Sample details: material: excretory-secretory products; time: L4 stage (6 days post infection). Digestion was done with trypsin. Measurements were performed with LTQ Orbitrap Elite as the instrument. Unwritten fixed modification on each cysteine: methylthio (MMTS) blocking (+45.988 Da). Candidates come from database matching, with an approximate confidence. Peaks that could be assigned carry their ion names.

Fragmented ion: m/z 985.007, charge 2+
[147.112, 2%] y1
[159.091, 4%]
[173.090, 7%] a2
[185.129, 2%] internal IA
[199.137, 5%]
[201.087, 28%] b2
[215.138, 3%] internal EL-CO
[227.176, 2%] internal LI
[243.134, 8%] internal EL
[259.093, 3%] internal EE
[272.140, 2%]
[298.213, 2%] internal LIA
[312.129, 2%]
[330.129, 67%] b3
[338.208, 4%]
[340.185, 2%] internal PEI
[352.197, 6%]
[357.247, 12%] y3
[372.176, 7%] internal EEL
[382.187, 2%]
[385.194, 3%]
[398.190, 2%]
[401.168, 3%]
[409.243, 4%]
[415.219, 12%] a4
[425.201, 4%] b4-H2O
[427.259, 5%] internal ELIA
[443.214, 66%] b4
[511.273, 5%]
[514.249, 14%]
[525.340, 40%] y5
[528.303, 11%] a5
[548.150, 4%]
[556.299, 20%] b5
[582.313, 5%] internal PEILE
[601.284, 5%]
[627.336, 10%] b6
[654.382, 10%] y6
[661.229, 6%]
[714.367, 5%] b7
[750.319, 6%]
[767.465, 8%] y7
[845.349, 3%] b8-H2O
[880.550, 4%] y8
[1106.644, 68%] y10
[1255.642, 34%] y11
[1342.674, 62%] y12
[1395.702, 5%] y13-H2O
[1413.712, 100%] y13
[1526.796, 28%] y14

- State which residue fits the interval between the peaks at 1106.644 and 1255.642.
  A residue mass of 148.997, that of cysteine (C) with methylthio (MMTS) blocking, matches the observed gap of 148.998.

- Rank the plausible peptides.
  AEELIASCPEILEPAPLK (prob. 0.99)

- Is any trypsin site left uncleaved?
  No, none.

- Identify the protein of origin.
  SCP domain-containing protein (HPBE_LOCUS10934, A0A3P7Z9I3), residues 53 to 70.